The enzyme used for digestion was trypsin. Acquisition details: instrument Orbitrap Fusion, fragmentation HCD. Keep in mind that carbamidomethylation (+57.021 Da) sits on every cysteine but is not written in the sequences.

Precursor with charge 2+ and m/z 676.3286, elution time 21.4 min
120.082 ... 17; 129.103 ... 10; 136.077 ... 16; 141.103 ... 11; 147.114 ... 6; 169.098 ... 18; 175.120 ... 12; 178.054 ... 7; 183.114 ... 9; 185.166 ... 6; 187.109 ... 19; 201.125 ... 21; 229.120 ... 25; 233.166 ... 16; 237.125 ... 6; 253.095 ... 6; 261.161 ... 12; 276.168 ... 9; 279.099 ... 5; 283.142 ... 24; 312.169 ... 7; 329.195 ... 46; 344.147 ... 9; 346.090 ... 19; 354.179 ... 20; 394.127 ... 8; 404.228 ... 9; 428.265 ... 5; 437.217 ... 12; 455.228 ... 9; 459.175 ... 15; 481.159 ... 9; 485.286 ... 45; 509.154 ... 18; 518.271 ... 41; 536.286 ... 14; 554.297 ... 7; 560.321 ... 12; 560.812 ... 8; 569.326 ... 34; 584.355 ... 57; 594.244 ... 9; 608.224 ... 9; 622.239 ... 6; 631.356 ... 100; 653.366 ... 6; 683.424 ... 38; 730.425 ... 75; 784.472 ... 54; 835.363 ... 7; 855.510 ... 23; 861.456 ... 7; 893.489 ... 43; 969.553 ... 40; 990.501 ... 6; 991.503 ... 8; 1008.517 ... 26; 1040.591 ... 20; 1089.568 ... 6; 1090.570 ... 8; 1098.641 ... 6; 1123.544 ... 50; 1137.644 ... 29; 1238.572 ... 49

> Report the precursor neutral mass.
In daltons, 1350.643, from (m/z − 1.00728) × 2.

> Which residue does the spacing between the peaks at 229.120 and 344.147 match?
Observed difference: 115.027. Matching residue: aspartate (D). Residue mass: 115.027.

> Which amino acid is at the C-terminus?
Arginine, written R.

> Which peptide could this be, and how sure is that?
IDDDYVLNQTR, confident

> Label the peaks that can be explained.
y5 = 631.356; y6 = 730.425; y9 = 1123.544; y10 = 1238.572; y7 = 893.489; y4 = 518.271; y8 = 1008.517; b2 = 229.120; a2 = 201.125; internal-DDD = 346.090; internal-DDDY = 509.154; imm Y = 136.077; b4 = 459.175; y1 = 175.120; b3 = 344.147; a5 = 594.244; y2 = 276.168; y3 = 404.228; y8-H2O 13C = 991.503; internal-DDY = 394.127; y8-H2O = 990.501; b5 = 622.239; internal-DY = 279.099

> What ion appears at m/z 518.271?
You are looking at y4 at m/z 518.271, which corresponds to the last 4 residues (NQTR), charge 1+.

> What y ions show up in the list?
y1, y2, y3, y4, y5, y6, y7, y8, y9 and y10.